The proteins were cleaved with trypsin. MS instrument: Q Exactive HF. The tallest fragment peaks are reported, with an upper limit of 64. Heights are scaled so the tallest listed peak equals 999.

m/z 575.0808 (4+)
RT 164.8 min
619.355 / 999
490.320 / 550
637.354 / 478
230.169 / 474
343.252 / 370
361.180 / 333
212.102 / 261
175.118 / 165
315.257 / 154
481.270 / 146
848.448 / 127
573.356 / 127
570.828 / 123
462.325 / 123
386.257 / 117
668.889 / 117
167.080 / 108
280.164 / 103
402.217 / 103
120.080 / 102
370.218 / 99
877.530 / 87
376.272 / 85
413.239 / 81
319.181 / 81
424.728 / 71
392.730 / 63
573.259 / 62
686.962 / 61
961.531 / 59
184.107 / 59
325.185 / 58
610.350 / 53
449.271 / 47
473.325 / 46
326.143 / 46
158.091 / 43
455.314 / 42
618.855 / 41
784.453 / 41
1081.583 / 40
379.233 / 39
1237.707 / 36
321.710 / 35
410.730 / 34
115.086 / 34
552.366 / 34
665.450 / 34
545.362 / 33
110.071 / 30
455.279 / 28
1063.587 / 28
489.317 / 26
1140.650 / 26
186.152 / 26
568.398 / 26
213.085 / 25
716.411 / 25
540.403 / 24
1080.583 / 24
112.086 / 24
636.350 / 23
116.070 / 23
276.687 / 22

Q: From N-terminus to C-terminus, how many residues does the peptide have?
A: 16 residues.

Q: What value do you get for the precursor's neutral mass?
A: Mass (neutral) 2296.294 Da, computed as (m/z − 1.00728) × 4.

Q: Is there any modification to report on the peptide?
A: Yes. To be listed: a TMT 6/10/11-plex tag on the N-terminus, oxidation on M3 and a TMT 6/10/11-plex tag on K10.

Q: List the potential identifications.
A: (tmt)-LFM(ox)PNLVPPK(tmt)IPDGER [0.99]

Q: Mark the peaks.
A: 619.355 (y9++); 490.320 (b2+); 637.354 (b3+); 230.169 (whole tag); 343.252 (b1+); 361.180 (y3+); 212.102 (int. PN); 175.118 (y1+); 315.257 (a1+); 848.448 (b5+); 573.356 (b3-CH4SO+); 570.828 (y8++); 462.325 (a2+); 668.889 (y10++); 120.080 (imm(F)); 877.530 (int. PPK(tmt)IPD); 413.239 (y9+++); 573.259 (y5+); 961.531 (b6+); 184.107 (int. PN-CO); 325.185 (int. PNL); 610.350 (y9-H2O++); 158.091 (y1-NH3+); 455.314 (int. PK(tmt)); 784.453 (b5-CH4SO+); 1237.707 (y9+); 552.366 (int. PPK(tmt)); 665.450 (int. PPK(tmt)I); 1140.650 (y8+); 568.398 (int. PK(tmt)I); 213.085 (int. PD); 112.086 (imm(R-NH3))

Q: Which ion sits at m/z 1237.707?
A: m/z 1237.707 corresponds to y9+, i.e. the last 9 residues (PPKIPDGER), charge 1+.

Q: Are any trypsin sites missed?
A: 1 skipped, after K10.

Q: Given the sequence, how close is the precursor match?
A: A theoretical m/z of 575.0828 puts the error at -3.4 ppm.

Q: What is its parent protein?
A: Troponin T, cardiac muscle (Tnnt2, P50752, Mus musculus), residues 82 to 97 (not unique: other genes encoding it, 1).